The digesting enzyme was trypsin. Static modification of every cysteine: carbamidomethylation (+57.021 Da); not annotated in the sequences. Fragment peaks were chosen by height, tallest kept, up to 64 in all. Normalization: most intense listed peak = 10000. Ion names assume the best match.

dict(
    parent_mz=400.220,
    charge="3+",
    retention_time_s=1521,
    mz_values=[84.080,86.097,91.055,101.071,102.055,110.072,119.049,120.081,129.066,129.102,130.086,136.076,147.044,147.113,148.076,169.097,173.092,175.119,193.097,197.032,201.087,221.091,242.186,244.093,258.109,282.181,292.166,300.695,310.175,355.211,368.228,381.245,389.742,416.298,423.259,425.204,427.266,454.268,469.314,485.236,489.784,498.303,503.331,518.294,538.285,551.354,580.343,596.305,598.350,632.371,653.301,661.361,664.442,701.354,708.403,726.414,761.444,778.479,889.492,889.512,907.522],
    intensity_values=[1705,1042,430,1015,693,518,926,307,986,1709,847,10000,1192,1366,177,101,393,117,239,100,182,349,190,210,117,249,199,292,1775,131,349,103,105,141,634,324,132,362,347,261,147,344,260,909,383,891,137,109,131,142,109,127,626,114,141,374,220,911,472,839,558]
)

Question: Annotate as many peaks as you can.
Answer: 147.113 = y1, 310.175 = y2, 423.259 = y3, 551.354 = y4, 664.442 = y5, 778.479 = y6, 389.742 = y6(2+), 907.522 = y7, 454.268 = y7(2+), 489.784 = y8(2+), 518.294 = y9(2+), 221.091 = b2, 129.102 = y1-H2O, 130.086 = y1-NH3, 292.166 = y2-H2O, 889.512 = y7-H2O, 193.097 = a2, 101.071 = internal-GA-CO, 129.066 = internal-GA, 173.092 = internal-AE-CO, 201.087 = internal-AE, 244.093 = internal-EN, 258.109 = internal-GAE, 469.314 = internal-NLKI, 84.080 = immonium K-NH3, 86.097 = immonium L/I, 102.055 = immonium E, 136.076 = immonium Y

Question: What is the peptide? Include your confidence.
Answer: YGAENLKIYK 99%
Probably mixed in: KLGAGAYIDYK (3+), giving 242.186 = b2, 425.204 = y3, 427.266 = b5, 498.303 = b6, 538.285 = y4, 661.361 = b7, 701.354 = y5